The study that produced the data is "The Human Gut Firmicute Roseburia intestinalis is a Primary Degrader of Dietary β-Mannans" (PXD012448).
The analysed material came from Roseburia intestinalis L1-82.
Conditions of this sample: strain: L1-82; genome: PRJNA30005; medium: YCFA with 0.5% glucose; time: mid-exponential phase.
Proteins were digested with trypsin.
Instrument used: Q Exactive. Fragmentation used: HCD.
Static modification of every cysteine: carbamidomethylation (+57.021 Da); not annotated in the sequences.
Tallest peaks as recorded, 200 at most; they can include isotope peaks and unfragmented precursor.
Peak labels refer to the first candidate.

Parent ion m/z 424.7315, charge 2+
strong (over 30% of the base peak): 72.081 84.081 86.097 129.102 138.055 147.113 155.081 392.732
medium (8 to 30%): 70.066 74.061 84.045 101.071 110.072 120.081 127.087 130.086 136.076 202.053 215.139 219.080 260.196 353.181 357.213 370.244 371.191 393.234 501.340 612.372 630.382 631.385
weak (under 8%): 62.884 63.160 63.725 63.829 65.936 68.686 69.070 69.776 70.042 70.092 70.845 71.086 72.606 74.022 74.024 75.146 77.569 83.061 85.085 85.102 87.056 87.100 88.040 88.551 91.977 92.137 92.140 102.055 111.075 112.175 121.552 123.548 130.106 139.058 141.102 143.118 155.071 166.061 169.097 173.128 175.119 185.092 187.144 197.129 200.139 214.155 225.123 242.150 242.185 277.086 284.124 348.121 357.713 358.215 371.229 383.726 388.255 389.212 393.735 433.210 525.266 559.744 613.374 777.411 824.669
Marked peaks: y1 +K (147.113) | y2 +L (260.196) | y3 +Q (388.255) | y4 +I (501.340) | y5 +E (630.382) | y6 +M[Oxidation] (777.411) | y6++ (389.212) | b2 +AM[Oxidation] (219.080) | b3 +E (348.121) | y1-H2O (129.102) | y1-NH3 (130.086) | y2-H2O (242.185) | y3-H2O (370.244) | y3-NH3 (371.229) | y5-H2O (612.372) | y6-CH4SO++ (357.213) | b2-CH4SO (155.081) | b3-CH4SO (284.124) | b5-CH4SO (525.266) | p-CH4SO++ (392.732) | int. EIQ-H2O (353.181) | int. EIQ (371.191) | imm E-H2O (84.045) | imm K-NH3 (84.081) | imm L/I (86.097) | imm Q (101.071) | imm E (102.055) | imm K-NH3 iso1 (85.085) | imm L/I iso1 (87.100) | y1-H2O iso1 (130.106) | y6-CH4SO++ iso1 (357.713) | p-CH4SO++ iso1 (393.234) | p-CH4SO++ iso2 (393.735) | y5-H2O iso1 (613.374) | y5 iso1 (631.385)
Ranking:
- AM[Oxidation]EIQLK, probability 99%
PTMs: oxidation on M2 | Formula: C36H65N9O12S | Bonds covered: 6 of 6 | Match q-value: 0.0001 | Source protein: 4-hydroxy-tetrahydrodipicolinate synthase (dapA, C7GAJ1) | Residues: 232-238 | Precursor neutral mass: 847.448 Da